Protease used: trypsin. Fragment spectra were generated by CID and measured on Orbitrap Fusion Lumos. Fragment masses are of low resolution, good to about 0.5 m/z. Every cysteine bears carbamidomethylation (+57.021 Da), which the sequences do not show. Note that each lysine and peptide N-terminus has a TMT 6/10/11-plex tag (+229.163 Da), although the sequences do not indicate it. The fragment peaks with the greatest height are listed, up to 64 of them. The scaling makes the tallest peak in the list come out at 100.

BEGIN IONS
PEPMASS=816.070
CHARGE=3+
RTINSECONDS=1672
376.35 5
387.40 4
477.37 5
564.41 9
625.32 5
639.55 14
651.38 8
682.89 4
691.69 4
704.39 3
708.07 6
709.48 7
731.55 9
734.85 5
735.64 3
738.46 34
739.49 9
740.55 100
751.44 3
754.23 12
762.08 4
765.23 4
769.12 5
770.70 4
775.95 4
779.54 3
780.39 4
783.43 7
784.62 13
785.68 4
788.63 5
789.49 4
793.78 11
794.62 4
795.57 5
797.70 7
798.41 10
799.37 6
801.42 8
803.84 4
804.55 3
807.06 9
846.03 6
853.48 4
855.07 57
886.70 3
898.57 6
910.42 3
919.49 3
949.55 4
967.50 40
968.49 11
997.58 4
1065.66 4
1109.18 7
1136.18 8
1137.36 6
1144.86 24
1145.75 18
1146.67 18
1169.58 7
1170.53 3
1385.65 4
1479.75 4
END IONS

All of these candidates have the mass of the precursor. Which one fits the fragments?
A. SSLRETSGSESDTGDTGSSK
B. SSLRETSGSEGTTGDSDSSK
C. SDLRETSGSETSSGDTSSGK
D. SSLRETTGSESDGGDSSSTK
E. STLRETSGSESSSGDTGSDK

The answer is D. The b and y ion matches total 4 for A, 3 for B, 7 for C, 19 for D and 8 for E.

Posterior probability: 99%
Peak identities: y2 477.37, y3 564.41, b10^2+ 639.55, y4 651.38, b11^2+ 682.89, b12-H2O^2+ 731.55, y5 738.46, y5 iso1 739.49, b12^2+ 740.55, b13^2+ 769.12, b5-H2O 784.62, b5-H2O iso1 785.68, y6 853.48, b15^2+ 855.07, b16^2+ 898.57, y7 910.42, y8-H2O 949.55, y8 967.50, y8 iso1 968.49, y10 1169.58, y10 iso1 1170.53, y12 1385.65, b12 1479.75